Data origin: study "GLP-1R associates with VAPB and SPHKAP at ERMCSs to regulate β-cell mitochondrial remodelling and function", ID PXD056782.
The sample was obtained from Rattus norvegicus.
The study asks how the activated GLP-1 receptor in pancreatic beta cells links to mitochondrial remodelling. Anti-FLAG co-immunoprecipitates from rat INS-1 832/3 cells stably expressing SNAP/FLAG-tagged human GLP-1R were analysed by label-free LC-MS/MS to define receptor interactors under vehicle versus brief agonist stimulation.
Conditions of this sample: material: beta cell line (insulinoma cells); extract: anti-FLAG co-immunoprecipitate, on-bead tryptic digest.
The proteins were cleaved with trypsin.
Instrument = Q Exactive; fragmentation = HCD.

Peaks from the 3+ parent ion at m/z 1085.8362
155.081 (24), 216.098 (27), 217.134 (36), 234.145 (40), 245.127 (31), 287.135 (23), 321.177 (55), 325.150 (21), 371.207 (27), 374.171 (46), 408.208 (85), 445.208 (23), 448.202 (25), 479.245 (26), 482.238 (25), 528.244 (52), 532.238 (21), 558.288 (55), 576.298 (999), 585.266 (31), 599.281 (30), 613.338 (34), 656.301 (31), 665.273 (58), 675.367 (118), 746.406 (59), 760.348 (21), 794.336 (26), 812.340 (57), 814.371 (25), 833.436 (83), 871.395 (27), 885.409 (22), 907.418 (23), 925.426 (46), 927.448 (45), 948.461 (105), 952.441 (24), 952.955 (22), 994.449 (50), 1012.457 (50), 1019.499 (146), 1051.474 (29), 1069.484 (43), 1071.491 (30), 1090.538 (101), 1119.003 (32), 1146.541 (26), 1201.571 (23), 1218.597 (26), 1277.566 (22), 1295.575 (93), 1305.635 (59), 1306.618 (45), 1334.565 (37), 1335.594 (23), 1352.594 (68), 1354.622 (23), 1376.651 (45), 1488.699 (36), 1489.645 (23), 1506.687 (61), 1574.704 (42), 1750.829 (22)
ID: FPTSTYDLSGPEGPGPFEASQAADSAVPASSSK, 99%
Mods: none; Monoisotopic mass: 3254.4891 Da; Precursor error: -0.7 ppm; Backbone bonds with an ion: 22 of 32; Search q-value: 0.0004; Order not shown by the fragments: F1-P2, T3-D7, P11-E12, P14-G15, P16-E18, S32-K33
Annotation: 155.08 [int GP] | 216.10 [int SQ] | 217.13 [a2] | 234.15 [y2] | 245.13 [b2] | 287.14 [int ASQ] | 321.18 [y3] | 374.17 [int PFE] | 408.21 [y4] | 445.21 [int PFEA] | 479.25 [y5] | 528.24 [int PGPFE] | 532.24 [int PFEAS] | 558.29 [y6-H2O] | 576.30 [y6] | 599.28 [int PGPFEA] | 665.27 [int PTSTYD] | 675.37 [y7] | 746.41 [y8] | 794.34 [b7-H2O] | 812.34 [b7] | 833.44 [y9] | 907.42 [b8-H2O] | 925.43 [b8] | 948.46 [y10] | 952.44 [y20++] | 994.45 [b9-H2O] | 1012.46 [b9] | 1019.50 [y11] | 1051.47 [b10-H2O] | 1069.48 [b10] | 1090.54 [y12] | 1201.57 [y13-NH3] | 1218.60 [y13] | 1277.57 [b12-H2O] | 1295.58 [b12] | 1305.64 [y14] | 1352.59 [b13] | 1376.65 [y15] | 1488.70 [y16-NH3] | 1506.69 [b15]